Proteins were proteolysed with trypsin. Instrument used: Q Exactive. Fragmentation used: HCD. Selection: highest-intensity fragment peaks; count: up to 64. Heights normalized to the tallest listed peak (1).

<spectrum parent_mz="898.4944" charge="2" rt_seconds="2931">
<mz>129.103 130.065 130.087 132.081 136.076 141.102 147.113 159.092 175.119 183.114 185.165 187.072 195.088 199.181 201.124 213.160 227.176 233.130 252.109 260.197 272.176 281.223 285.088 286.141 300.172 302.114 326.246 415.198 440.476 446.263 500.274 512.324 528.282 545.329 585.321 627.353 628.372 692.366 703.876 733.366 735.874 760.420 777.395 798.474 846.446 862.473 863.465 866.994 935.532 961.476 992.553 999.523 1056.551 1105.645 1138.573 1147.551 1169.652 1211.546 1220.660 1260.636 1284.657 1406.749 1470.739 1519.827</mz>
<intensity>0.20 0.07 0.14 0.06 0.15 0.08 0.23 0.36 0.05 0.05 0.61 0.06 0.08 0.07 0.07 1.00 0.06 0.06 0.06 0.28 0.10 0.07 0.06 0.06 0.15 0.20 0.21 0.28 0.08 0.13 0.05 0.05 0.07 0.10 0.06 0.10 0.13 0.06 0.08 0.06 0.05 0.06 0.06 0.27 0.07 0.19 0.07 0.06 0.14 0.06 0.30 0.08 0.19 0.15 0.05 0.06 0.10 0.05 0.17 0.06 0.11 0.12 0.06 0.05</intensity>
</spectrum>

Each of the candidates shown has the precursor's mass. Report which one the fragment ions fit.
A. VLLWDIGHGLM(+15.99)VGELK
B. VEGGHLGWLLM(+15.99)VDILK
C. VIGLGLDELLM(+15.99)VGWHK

Final answer: A, VLLWDIGHGLM(+15.99)VGELK. Matched b and y ions by option: 17 for A, 3 for B and 3 for C.

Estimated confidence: high
Fragment matches: {"213.16": "b2", "185.17": "a2", "159.09": "imm(W)", "992.55": "y10-64", "415.20": "LWD internal", "260.20": "y2", "798.47": "y8-64", "147.11": "y1", "326.25": "b3", "302.11": "WD internal", "129.10": "y1-18", "1056.55": "y10", "862.47": "y8", "1220.66": "y12-64", "300.17": "LW internal", "1105.65": "y11-64", "130.09": "y1-17", "935.53": "y9-64", "628.37": "y6-64", "446.26": "y4", "1406.75": "y13-64", "1284.66": "y12", "627.35": "b5", "545.33": "y5", "272.18": "LW-28 internal", "703.88": "y13-64^2", "999.52": "y9", "195.09": "GH internal", "199.18": "LL-28 internal", "528.28": "LLWD internal", "227.18": "LL internal", "286.14": "DIG internal", "252.11": "GHG internal", "187.07": "GE internal", "585.32": "y11^2", "692.37": "y6", "1470.74": "y13", "735.87": "y13^2", "1519.83": "y14-64", "500.27": "y9^2", "512.32": "b4"}